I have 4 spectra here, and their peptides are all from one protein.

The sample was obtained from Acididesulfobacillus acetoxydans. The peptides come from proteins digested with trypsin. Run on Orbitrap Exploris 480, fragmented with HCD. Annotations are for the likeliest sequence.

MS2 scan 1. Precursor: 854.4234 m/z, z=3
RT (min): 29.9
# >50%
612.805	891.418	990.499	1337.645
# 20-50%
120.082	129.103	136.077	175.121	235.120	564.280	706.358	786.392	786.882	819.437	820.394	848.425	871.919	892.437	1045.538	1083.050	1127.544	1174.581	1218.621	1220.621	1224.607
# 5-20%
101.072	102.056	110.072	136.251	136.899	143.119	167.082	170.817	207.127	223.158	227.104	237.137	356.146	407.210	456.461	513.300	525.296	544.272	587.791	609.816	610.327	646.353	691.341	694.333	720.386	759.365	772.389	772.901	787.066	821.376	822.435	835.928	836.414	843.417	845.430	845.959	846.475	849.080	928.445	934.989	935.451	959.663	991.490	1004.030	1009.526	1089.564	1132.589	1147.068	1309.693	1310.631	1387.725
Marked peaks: 175.12 y(1)+ | 407.21 y(3)+ | 544.27 y(4)+ | 691.34 y(5)+ | 820.39 y(6)+ | 891.42 y(7)+ | 990.50 y(8)+ | 1127.54 y(9)+ | 564.28 y(9)++ | 1224.61 y(10)+ | 612.81 y(10)++ | 694.33 y(11)++ | 871.92 y(14)++ | 928.45 y(15)++ | 706.36 b(6)+ | 819.44 b(7)+ | 1045.54 b(9)+ | 1174.58 b(10)+ | 587.79 b(10)++ | 1337.65 b(11)+ | 786.39 b(13)++ | 835.93 b(14)++ | 143.12 a(2)+ | 848.43 prec-H2O+++ | 207.13 PH-CO internal | 227.10 PE internal | 235.12 PH internal | 237.14 HV internal | 356.15 PEE internal | 102.06 immonium E | 110.07 immonium H | 120.08 immonium F | 136.08 immonium Y
Leading candidate: IGRYTDLPEEYPHVAEFHTMR
Estimated confidence: 0.99

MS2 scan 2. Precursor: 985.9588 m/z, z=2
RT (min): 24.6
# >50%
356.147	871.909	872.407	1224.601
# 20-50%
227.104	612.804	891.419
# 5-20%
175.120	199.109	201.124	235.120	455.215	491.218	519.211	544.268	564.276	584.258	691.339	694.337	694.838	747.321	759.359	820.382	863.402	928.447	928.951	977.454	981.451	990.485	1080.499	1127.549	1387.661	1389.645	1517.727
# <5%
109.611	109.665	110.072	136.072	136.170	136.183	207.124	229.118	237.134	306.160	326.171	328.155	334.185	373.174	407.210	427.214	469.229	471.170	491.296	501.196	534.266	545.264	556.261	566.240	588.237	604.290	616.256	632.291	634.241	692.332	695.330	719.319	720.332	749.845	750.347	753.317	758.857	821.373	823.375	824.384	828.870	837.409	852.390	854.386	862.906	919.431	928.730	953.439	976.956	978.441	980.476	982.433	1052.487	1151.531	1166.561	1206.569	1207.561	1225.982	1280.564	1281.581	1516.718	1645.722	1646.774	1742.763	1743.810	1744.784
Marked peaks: 175.12 y(1)+ | 306.16 y(2)+ | 407.21 y(3)+ | 544.27 y(4)+ | 691.34 y(5)+ | 820.38 y(6)+ | 891.42 y(7)+ | 990.49 y(8)+ | 1127.55 y(9)+ | 564.28 y(9)++ | 1224.60 y(10)+ | 612.80 y(10)++ | 1387.66 y(11)+ | 694.34 y(11)++ | 1516.72 y(12)+ | 758.86 y(12)++ | 1645.72 y(13)+ | 823.38 y(13)++ | 871.91 y(14)++ | 928.45 y(15)++ | 229.12 b(2)+ | 326.17 b(3)+ | 455.22 b(4)+ | 584.26 b(5)+ | 747.32 b(6)+ | 981.45 b(8)+ | 491.22 b(8)++ | 1080.50 b(9)+ | 1151.53 b(10)+ | 1280.56 b(11)+ | 1206.57 y(10)-H2O+ | 1207.56 y(10)-NH3+ | 604.29 y(10)-NH3++ | 749.85 y(12)-H2O++ | 750.35 y(12)-NH3++ | 862.91 y(14)-H2O++ | 863.40 y(14)-NH3++ | 919.43 y(15)-H2O++ | 566.24 b(5)-H2O+ | 824.38 b(14)-H2O++ | 201.12 a(2)+ | 556.26 a(5)+ | 953.44 a(8)+ | 976.96 prec-H2O++ | 977.45 prec-NH3++ | 199.11 PE-CO internal | 207.12 PH-CO internal | 227.10 PE internal | 235.12 PH internal | 237.13 HV internal | 356.15 PEE internal | 469.23 LPEE internal | 519.21 PEEY internal | 534.27 PHVAE internal | 110.07 immonium H | 694.84 y(11)++ M+1 | 759.36 y(12)++ M+1 | 872.41 y(14)++ M+1 | 928.95 y(15)++ M+1 | 1517.73 y(12)+ M+1
Leading candidate: DLPEEYPHVAEFHTMR
Estimated confidence: 0.99

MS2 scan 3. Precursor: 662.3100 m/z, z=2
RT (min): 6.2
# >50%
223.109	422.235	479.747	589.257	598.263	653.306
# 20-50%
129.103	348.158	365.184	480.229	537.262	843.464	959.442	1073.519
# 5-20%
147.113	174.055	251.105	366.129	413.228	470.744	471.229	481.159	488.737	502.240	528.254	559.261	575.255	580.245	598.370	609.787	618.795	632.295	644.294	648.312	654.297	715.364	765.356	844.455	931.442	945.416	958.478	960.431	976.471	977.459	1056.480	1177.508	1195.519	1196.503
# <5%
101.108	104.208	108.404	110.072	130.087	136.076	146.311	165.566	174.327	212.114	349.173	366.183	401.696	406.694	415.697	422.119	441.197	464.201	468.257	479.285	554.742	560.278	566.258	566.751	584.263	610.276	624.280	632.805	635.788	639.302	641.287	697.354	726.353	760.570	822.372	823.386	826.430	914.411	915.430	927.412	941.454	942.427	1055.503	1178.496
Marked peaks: 147.11 y(1)+ | 365.18 y(2)+ | 502.24 y(3)+ | 559.26 y(4)+ | 715.36 y(5)+ | 843.46 y(6)+ | 422.24 y(6)++ | 958.48 y(7)+ | 479.75 y(7)++ | 1073.52 y(8)+ | 537.26 y(8)++ | 618.80 y(9)++ | 251.11 b(2)+ | 366.13 b(3)+ | 481.16 b(4)+ | 765.36 b(6)+ | 822.37 b(7)+ | 959.44 b(8)+ | 480.23 b(8)++ | 1177.51 b(9)+ | 589.26 b(9)++ | 129.10 y(1)-H2O+ | 130.09 y(1)-NH3+ | 348.16 y(2)-NH3+ | 826.43 y(6)-NH3+ | 941.45 y(7)-NH3+ | 470.74 y(7)-H2O++ | 471.23 y(7)-NH3++ | 1055.50 y(8)-H2O+ | 1056.48 y(8)-NH3+ | 528.25 y(8)-H2O++ | 609.79 y(9)-H2O++ | 610.28 y(9)-NH3++ | 580.25 b(9)-H2O++ | 223.11 a(2)+ | 931.44 a(8)+ | 653.31 prec-H2O++ | 479.29 KRGH internal | 101.11 immonium K | 110.07 immonium H | 136.08 immonium Y
Leading candidate: SYDDKRGHW[Dioxidation]K
Estimated confidence: 0.90

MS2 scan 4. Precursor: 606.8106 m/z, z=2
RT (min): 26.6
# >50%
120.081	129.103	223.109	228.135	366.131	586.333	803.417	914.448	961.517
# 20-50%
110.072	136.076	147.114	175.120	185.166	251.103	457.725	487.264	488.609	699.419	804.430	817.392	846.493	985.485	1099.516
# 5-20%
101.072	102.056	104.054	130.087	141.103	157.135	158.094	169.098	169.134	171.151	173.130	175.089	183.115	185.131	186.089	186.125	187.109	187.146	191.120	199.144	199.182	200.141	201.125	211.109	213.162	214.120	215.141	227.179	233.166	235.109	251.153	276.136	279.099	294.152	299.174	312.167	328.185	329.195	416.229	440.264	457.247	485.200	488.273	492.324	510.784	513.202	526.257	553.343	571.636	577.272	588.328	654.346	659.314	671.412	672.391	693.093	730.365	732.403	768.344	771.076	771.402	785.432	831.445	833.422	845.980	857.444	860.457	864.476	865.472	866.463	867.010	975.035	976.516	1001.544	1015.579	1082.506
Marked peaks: 147.11 y(1)+ | 457.25 y(3)+ | 659.31 y(4)+ | 730.37 y(5)+ | 817.39 y(6)+ | 914.45 y(7)+ | 457.73 y(7)++ | 985.49 y(8)+ | 1099.52 y(9)+ | 228.14 b(2)+ | 299.17 b(3)+ | 129.10 y(1)-H2O+ | 130.09 y(1)-NH3+ | 1082.51 y(9)-NH3+ | 211.11 b(2)-NH3+ | 200.14 a(2)+ | 768.34 PSAW[Oxidation]FY internal | 120.08 immonium F | 136.08 immonium Y
Leading candidate: INAPSAW[Oxidation]FYK
Estimated confidence: 0.90

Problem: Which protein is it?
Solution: Sulfite reductase (NADPH) (DEACI_0668, A0A8S0W6P1).

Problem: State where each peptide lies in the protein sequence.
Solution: SYDDKRGHWK (44-53), IGRYTDLPEEYPHVAEFHTMR (68-88), DLPEEYPHVAEFHTMR (73-88), INAPSAWFYK (89-98).

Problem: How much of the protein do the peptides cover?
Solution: 41 of 395 residues covered (10%).